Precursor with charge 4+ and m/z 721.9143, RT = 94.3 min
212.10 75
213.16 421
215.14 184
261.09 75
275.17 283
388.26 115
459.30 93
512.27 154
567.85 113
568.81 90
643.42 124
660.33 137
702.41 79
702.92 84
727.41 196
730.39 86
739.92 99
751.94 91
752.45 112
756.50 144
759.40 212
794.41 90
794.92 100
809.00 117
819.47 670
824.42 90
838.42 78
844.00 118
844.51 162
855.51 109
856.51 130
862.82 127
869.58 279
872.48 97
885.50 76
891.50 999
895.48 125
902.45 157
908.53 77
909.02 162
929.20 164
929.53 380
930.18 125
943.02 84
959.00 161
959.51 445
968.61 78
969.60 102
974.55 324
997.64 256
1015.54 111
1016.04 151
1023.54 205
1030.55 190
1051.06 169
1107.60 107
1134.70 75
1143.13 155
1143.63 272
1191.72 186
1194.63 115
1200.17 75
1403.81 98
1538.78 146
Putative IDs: {"VLSEPNPRPVFGIC[+71.0371]LGHQLLALAIGAK": 0.70}
Neutral mass: 2883.628 Da
Explained peaks: 891.50 y25+++, 819.47 y23+++, 213.16 b2+, 929.53 y26+++ M+1, 275.17 y3+, 869.58 y9+, 997.64 y10+, 1191.72 y12+, 929.20 y26+++, 756.50 y8+, 643.42 y7+, 388.26 y4+, 567.85 y11++, 739.92 y14++, 459.30 y5+, 1134.70 y11+

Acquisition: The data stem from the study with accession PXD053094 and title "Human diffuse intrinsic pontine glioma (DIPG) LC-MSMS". In terms of species, the sample is from Homo sapiens. Digestion was done with trypsin. The instrument was Q Exactive HF, and the fragmentation method was HCD.